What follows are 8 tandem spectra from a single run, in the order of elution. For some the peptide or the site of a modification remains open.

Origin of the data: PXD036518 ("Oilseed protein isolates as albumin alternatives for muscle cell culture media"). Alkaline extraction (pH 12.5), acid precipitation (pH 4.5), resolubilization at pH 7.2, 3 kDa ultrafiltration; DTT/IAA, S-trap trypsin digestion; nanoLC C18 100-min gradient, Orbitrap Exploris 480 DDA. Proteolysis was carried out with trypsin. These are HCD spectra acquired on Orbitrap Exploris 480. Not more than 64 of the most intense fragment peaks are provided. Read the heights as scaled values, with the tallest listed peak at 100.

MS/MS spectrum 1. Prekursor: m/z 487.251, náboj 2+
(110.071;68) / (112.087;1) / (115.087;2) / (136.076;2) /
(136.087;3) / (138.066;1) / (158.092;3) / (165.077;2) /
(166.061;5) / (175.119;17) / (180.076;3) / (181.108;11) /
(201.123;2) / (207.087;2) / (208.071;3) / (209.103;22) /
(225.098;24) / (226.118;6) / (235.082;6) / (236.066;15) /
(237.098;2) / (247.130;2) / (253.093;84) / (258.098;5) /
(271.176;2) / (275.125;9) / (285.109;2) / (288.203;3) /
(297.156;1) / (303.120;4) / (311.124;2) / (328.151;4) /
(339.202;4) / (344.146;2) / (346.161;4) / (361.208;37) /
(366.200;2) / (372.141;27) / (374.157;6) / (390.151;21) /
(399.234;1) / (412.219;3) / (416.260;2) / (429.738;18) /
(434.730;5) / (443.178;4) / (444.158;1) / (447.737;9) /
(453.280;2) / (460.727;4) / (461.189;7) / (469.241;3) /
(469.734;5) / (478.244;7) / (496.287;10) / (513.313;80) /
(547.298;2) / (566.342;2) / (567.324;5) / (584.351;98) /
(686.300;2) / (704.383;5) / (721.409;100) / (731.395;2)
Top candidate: DHHAPQLR
Match confidence: 99%
Calculated mass: 972.4890 Da | Backbone bonds with an ion: 7 of 7 | Order not fixed by the main ion series: none
Identified fragments:
- 175.119: y1
- 288.203: y2
- 416.260: y3
- 513.313: y4
- 584.351: y5
- 721.409: y6
- 361.208: y6²⁺
- 429.738: y7²⁺
- 253.093: b2
- 390.151: b3
- 461.189: b4
- 686.300: b6
- 158.092: y1-NH3
- 271.176: y2-NH3
- 399.234: y3-NH3
- 496.287: y4-NH3
- 567.324: y5-NH3
- 704.383: y6-NH3
- 235.082: b2-H2O
- 372.141: b3-H2O
- 443.178: b4-H2O
- 225.098: a2
- 478.244: prec-H2O²⁺
- 181.108: internal HA-CO
- 209.103: internal HA
- 226.118: internal PQ
- 247.130: internal HH-CO
- 275.125: internal HH
- 297.156: internal APQ
- 339.202: internal PQL
- 346.161: internal HHA
- 110.071: imm(H)
- 112.087: imm(R-NH3)

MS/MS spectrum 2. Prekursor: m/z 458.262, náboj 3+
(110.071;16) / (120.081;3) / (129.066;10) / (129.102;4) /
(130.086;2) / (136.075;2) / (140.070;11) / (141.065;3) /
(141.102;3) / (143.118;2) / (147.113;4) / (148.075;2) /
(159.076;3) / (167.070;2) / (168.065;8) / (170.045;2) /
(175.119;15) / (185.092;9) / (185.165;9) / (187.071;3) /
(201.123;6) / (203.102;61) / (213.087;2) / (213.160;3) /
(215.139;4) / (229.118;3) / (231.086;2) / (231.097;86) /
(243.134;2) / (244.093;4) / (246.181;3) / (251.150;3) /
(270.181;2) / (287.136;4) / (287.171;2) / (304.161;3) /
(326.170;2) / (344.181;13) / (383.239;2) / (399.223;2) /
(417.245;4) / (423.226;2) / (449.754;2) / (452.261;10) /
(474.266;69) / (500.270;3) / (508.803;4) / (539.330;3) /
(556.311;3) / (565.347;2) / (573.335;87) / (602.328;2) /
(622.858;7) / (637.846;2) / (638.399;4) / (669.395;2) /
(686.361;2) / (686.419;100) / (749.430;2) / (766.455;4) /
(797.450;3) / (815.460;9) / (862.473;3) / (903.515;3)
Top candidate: GADILHQVGVHVK
Match confidence: 90%
Calculated mass: 1371.7623 Da | Backbone bonds with an ion: 10 of 12 | Order not fixed by the main ion series: G1-A2, G9-V10
Identified fragments:
- 147.113: y1
- 246.181: y2
- 383.239: y3
- 539.330: y5
- 638.399: y6
- 766.455: y7
- 903.515: y8
- 452.261: y8²⁺
- 508.803: y9²⁺
- 565.347: y10²⁺
- 622.858: y11²⁺
- 129.066: b2
- 244.093: b3
- 304.161: b6²⁺
- 129.102: y1-H2O
- 130.086: y1-NH3
- 749.430: y7-NH3
- 110.071: imm(H)

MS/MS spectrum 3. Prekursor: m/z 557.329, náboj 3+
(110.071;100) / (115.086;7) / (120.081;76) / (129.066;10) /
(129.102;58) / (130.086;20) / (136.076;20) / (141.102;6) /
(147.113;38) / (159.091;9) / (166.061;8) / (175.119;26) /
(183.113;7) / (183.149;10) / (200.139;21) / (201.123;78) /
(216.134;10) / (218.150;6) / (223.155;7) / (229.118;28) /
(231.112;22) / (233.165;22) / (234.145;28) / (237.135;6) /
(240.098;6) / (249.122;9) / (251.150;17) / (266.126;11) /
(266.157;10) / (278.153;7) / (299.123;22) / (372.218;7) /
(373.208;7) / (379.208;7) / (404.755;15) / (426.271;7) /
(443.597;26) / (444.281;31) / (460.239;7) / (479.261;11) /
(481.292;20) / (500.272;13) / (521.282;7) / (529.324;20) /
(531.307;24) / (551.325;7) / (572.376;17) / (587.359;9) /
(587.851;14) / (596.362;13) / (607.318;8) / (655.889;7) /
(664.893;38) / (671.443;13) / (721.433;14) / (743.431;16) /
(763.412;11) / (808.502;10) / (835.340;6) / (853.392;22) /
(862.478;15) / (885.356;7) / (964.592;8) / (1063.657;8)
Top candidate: DILHQVGVHVKPISK
Match confidence: 99%
Calculated mass: 1668.9675 Da | Backbone bonds with an ion: 12 of 14 | Order not fixed by the main ion series: D1-I2, P12-I13
Identified fragments:
- 147.113: y1
- 234.145: y2
- 444.281: y4
- 572.376: y5
- 671.443: y6
- 808.502: y7
- 404.755: y7²⁺
- 964.592: y9
- 1063.657: y10
- 596.362: y11²⁺
- 664.893: y12²⁺
- 443.597: y12³⁺
- 721.433: y13²⁺
- 481.292: y13³⁺
- 229.118: b2
- 479.261: b4
- 607.318: b5
- 763.412: b7
- 862.478: b8
- 500.272: b9²⁺
- 129.102: y1-H2O
- 130.086: y1-NH3
- 216.134: y2-H2O
- 426.271: y4-H2O
- 587.359: y11-H2O²⁺
- 587.851: y11-NH3²⁺
- 655.889: y12-H2O²⁺
- 201.123: a2
- 551.325: prec-H2O³⁺
- 223.155: internal LH-CO
- 237.135: internal VH
- 251.150: internal LH
- 266.126: internal HQ
- 379.208: internal LHQ
- 110.071: imm(H)

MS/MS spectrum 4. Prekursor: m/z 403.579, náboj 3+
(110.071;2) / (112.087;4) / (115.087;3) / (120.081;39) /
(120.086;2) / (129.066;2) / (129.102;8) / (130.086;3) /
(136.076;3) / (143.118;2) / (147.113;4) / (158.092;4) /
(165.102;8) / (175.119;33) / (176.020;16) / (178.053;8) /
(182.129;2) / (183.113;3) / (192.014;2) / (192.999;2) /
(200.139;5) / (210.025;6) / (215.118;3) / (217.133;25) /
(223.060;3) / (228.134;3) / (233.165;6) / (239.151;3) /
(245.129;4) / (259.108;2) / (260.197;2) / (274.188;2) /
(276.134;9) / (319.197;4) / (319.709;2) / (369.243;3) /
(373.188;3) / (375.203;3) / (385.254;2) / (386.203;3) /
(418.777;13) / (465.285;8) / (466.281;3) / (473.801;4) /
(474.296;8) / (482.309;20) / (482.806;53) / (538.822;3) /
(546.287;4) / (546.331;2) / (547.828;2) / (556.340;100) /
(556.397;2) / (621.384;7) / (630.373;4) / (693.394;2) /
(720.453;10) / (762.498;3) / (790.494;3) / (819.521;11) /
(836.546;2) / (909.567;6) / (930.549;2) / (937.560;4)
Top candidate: PFQVVRPPLR
Match confidence: 99%
Calculated mass: 1207.7190 Da | Backbone bonds with an ion: 8 of 9 | Order not fixed by the main ion series: P8-L9
Identified fragments:
- 175.119: y1
- 385.254: y3
- 482.309: y4
- 319.709: y5²⁺
- 369.243: y6²⁺
- 836.546: y7
- 418.777: y7²⁺
- 482.806: y8²⁺
- 556.340: y9²⁺
- 245.129: b2
- 373.188: b3
- 158.092: y1-NH3
- 465.285: y4-NH3
- 621.384: y5-NH3
- 720.453: y6-NH3
- 819.521: y7-NH3
- 474.296: y8-NH3²⁺
- 547.828: y9-NH3²⁺
- 217.133: a2
- 200.139: internal QV-CO
- 228.134: internal QV
- 276.134: internal FQ
- 375.203: internal FQV
- 112.087: imm(R-NH3)
- 120.081: imm(F)

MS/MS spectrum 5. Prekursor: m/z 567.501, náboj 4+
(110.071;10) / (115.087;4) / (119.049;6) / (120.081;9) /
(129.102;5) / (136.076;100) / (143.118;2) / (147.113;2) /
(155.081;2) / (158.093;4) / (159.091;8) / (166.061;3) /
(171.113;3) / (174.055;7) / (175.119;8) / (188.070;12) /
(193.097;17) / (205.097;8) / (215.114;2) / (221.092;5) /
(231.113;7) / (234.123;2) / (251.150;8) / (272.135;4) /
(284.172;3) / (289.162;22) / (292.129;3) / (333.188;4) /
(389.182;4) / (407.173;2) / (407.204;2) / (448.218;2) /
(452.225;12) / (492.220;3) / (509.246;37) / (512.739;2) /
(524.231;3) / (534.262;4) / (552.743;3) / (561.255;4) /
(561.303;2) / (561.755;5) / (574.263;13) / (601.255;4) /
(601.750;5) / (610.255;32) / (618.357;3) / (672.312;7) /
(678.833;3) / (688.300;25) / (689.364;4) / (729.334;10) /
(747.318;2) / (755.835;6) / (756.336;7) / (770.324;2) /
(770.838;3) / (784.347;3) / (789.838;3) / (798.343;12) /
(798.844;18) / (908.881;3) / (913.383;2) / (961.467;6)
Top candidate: IHLQPQYEGDVGYGYGYGGR with a calcium ion in place of two protons (+37.947 Da) (unlocalised)
Match confidence: 90%
Identified fragments:
- 175.119: y1
- 289.162: y3
- 452.225: y4
- 509.246: y5
- 672.312: y6
- 729.334: y7
- 251.150: b2
- 524.231: b8²⁺
- 552.743: b9²⁺
- 610.255: b10²⁺
- 688.300: b12²⁺
- 798.343: b14²⁺
- 158.093: y1-NH3
- 215.114: y2-NH3
- 272.135: y3-NH3
- 492.220: y5-NH3
- 601.255: b10-H2O²⁺
- 756.336: prec³⁺
- 193.097: internal GY-CO
- 221.092: internal GY
- 292.129: internal QY
- 389.182: internal PQY
- 110.071: imm(H)
- 136.076: imm(Y)
- 798.844: b14²⁺+i

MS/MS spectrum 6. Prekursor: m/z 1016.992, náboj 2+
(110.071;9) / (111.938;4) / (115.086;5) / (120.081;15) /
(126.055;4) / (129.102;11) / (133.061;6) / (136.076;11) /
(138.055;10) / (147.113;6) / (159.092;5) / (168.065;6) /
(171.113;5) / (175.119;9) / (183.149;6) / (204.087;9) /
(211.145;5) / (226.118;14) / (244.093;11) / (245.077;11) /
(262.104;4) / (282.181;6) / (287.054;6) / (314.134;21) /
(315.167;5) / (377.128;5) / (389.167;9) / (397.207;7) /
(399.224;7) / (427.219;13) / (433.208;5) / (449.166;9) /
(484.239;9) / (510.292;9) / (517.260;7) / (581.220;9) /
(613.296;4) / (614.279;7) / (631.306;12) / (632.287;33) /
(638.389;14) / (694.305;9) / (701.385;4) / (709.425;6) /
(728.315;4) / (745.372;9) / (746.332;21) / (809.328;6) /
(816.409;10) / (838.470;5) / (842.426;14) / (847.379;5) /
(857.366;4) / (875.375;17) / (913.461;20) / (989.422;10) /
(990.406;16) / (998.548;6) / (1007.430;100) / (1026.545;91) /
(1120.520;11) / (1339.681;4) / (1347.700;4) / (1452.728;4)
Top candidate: TSEAKDPIAIPTDLGFDEN
Match confidence: 99%
Calculated mass: 2031.9637 Da | Backbone bonds with an ion: 12 of 18 | Order not fixed by the main ion series: T1-A4, P7-I8, P11-T12, G15-F16
Identified fragments:
- 133.061: y1
- 262.104: y2
- 377.128: y3
- 581.220: y5
- 694.305: y6
- 809.328: y7
- 1007.430: y9
- 1120.520: y10
- 389.167: b4
- 517.260: b5
- 632.287: b6
- 842.426: b8
- 913.461: b9
- 1026.545: b10
- 1339.681: b13
- 244.093: y2-H2O
- 245.077: y2-NH3
- 989.422: y9-H2O
- 990.406: y9-NH3
- 614.279: b6-H2O
- 998.548: a10
- 171.113: internal LG
- 183.149: internal PI-CO
- 211.145: internal PI
- 282.181: internal PIA
- 314.134: internal PTD
- 315.167: internal AKD
- 397.207: internal DPIA
- 427.219: internal IPTD
- 433.208: internal DLGF
- 449.166: internal GFDE
- 484.239: internal PTDLG
- 631.306: internal PTDLGF
- 120.081: imm(F)

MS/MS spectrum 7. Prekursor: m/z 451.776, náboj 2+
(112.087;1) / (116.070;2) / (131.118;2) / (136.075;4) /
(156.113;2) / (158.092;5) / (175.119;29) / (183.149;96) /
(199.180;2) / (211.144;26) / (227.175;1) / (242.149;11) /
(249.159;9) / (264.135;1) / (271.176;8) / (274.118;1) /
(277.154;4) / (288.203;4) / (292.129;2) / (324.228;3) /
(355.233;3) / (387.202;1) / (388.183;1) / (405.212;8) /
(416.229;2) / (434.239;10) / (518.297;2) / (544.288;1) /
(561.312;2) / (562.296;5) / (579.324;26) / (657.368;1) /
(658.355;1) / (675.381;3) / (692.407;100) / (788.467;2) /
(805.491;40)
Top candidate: PILQYIR
Match confidence: 99%
Calculated mass: 901.5385 Da | Backbone bonds with an ion: 5 of 6 | Order not fixed by the main ion series: Q4-Y5
Identified fragments:
- 175.119: y1
- 288.203: y2
- 579.324: y4
- 692.407: y5
- 805.491: y6
- 211.144: b2
- 324.228: b3
- 158.092: y1-NH3
- 271.176: y2-NH3
- 434.239: y3-NH3
- 561.312: y4-H2O
- 562.296: y4-NH3
- 675.381: y5-NH3
- 788.467: y6-NH3
- 183.149: a2
- 199.180: internal IL-CO
- 227.175: internal IL
- 242.149: internal LQ
- 249.159: internal YI-CO
- 264.135: internal QY-CO
- 277.154: internal YI
- 292.129: internal QY
- 355.233: internal ILQ
- 405.212: internal LQY
- 518.297: internal ILQY
- 112.087: imm(R-NH3)
- 136.075: imm(Y)

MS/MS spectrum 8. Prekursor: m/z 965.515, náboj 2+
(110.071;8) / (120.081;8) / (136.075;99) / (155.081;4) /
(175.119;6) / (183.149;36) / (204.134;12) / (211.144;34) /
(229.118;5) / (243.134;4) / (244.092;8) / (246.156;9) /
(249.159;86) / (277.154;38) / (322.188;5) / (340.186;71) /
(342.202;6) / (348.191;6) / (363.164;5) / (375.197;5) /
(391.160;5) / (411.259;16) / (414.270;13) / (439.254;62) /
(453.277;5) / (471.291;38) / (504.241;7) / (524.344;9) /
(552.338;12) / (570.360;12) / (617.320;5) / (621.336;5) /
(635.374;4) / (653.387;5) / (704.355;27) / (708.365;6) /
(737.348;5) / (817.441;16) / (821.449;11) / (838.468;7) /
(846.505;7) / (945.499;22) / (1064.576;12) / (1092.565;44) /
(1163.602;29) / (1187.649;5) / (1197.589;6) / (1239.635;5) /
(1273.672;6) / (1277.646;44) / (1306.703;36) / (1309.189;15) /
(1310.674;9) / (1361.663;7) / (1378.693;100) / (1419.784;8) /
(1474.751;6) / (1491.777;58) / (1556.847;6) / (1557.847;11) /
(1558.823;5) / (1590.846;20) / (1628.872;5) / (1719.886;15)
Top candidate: PLEVITNAFQISLEEAR
Match confidence: 50%
Other possibilities: PLEVLTNAFQISLEEAR, probability 50%
The I/L forms fit the peaks equally well.
Identified fragments (first sequence):
- 175.119: y1
- 246.156: y2
- 375.197: y3
- 504.241: y4
- 617.320: y5
- 704.355: y6
- 817.441: y7
- 945.499: y8
- 1092.565: y9
- 1163.602: y10
- 1277.646: y11
- 1378.693: y12
- 1491.777: y13
- 1590.846: y14
- 1719.886: y15
- 211.144: b2
- 340.186: b3
- 439.254: b4
- 552.338: b5
- 653.387: b6
- 838.468: b8
- 1361.663: y12-NH3
- 1474.751: y13-NH3
- 635.374: b6-H2O
- 183.149: a2
- 411.259: a4
- 524.344: a5
- 229.118: internal EV
- 243.134: internal LE
- 342.202: internal LEV
- 120.081: imm(F)